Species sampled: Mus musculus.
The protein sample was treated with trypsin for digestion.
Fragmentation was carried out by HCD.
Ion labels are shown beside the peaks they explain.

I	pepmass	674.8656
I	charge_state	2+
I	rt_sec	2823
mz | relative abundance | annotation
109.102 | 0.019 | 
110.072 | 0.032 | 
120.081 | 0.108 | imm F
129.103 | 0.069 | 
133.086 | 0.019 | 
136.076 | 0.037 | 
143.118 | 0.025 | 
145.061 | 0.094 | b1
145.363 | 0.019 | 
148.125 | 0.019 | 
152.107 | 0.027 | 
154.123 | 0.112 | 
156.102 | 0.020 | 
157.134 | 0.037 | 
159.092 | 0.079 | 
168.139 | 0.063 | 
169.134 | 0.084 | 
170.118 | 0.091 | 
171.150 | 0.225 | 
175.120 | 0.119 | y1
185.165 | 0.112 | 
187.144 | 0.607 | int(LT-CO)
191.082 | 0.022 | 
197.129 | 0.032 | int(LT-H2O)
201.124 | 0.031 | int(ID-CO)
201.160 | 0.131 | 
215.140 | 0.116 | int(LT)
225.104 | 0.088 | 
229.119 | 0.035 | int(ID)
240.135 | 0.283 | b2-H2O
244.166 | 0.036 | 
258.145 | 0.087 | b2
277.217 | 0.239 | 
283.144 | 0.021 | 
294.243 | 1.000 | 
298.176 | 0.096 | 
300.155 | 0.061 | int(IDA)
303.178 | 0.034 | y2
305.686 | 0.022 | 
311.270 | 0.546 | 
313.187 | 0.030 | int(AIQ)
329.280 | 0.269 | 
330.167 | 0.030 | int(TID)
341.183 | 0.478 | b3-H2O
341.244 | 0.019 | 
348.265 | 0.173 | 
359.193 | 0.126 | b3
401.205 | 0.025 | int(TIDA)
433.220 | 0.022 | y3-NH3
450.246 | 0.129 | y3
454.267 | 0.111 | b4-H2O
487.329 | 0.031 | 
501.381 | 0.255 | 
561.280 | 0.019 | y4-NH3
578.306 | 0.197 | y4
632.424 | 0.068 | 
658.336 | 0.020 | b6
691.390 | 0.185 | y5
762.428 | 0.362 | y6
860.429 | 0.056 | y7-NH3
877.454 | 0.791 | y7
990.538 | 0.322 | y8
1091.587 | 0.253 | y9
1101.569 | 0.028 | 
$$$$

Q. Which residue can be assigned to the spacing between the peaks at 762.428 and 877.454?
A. The gap amounts to 115.026; the matching residue is aspartate (D) at residue mass 115.027.

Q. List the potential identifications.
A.
  [Carbamyl]-TLTIDAIQFQR (90%)